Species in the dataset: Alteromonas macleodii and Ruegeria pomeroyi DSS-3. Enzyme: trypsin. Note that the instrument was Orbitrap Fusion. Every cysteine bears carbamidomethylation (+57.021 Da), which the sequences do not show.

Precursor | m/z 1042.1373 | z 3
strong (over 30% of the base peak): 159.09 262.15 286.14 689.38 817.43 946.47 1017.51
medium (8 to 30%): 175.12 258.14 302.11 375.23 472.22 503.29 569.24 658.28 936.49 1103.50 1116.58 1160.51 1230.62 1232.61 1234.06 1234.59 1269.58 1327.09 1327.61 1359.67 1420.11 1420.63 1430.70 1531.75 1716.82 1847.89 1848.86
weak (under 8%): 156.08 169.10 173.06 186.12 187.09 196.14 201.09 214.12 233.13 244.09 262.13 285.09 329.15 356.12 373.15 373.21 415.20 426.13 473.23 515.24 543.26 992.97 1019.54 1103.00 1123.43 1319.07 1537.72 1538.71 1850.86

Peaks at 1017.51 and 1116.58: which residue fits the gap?
Difference 99.07, in line with valine (V) (residue mass 99.07).

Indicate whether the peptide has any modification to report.
Reportable modification: yes; deamidation on N8.

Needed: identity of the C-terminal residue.
Residue: arginine (R).

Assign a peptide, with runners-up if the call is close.
DGLWDAFN(deam)GYHMGQTAENVAEQWQISR
Certainty: 90%

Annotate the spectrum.
m/z 159.09: Imm-W
m/z 173.06: b2+
m/z 175.12: y1+
m/z 186.12: internal NV-CO
m/z 201.09: internal AE
m/z 214.12: internal NV
m/z 244.09: internal EN
m/z 258.14: a3+
m/z 262.15: y2+
m/z 286.14: b3+
m/z 302.11: internal WD
m/z 329.15: internal AEQ
m/z 373.15: internal WDA
m/z 375.23: y3+
m/z 415.20: internal LWD
m/z 472.22: b4+
m/z 503.29: y4+
m/z 569.24: b5-H2O+
m/z 658.28: b6+
m/z 689.38: y5+
m/z 817.43: y6+
m/z 946.47: y7+
m/z 992.97: y17++
m/z 1017.51: y8+
m/z 1103.00: y19++
m/z 1116.58: y9+
m/z 1123.43: b10-NH3+
m/z 1160.51: y20++
m/z 1230.62: y10+
m/z 1234.06: y21++
m/z 1269.58: y22++
m/z 1327.09: y23++
m/z 1359.67: y11+
m/z 1420.11: y24++
m/z 1430.70: y12+
m/z 1531.75: y13+
m/z 1716.82: y15+
m/z 1847.89: y16+